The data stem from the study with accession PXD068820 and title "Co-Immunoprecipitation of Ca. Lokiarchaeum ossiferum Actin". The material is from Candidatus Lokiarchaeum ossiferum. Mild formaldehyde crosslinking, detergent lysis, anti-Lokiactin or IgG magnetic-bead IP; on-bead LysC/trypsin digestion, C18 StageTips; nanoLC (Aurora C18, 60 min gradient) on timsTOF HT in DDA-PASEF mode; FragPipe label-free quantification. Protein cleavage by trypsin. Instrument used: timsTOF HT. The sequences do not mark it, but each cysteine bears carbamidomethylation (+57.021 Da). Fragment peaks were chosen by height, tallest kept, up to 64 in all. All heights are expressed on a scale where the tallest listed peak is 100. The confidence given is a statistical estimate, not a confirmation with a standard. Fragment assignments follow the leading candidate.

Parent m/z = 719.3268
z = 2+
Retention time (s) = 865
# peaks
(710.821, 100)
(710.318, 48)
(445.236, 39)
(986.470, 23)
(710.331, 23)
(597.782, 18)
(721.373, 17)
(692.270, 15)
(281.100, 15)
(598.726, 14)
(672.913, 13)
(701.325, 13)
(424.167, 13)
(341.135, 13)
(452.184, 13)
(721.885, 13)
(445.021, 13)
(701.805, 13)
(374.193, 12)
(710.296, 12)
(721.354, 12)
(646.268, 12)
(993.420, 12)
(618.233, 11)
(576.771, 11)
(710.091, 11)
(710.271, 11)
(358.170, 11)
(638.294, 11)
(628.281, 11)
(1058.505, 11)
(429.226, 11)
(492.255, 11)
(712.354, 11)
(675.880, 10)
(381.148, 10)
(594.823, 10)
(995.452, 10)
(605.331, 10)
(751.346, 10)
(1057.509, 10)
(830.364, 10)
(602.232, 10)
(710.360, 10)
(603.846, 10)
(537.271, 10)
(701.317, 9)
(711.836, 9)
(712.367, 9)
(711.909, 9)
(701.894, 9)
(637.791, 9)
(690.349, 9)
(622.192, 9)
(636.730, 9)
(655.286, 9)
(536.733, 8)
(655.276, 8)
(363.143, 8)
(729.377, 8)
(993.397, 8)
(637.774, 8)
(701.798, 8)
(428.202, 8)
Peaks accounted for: y4 at 445.236, y6 at 729.377, y8 at 986.470, y9 at 1057.509, y10++ at 597.782, b3 at 381.148, b4 at 452.184, b8 at 993.420, b11++ at 646.268, y6-NH3 at 712.354, b3-H2O at 363.143, b6-NH3 at 692.270, b9-H2O++ at 536.733, b11-NH3++ at 637.774, precursor-H2O++ at 710.318, precursor-NH3++ at 710.821, y9 13C at 1058.505
Match: ENHAEQHFPSNK
Conf.: 0.98
Next best: nothing close
Elemental formula: C61H88N20O21; Calculated mass: 1436.6433 Da; Mass error: -2.9 ppm; Backbone bonds with an ion: 6 of 11; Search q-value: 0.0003; From protein: Dihydromethanophenazine:CoB--CoM heterodisulfide reductase subunit D (NEF87_004857, A0ABY6HYH4); Protein positions: 455-466; Organism: Candidatus Lokiarchaeum; Residues the ladder does not order: E1-N2, E5-Q6, H7-F8, P9-N11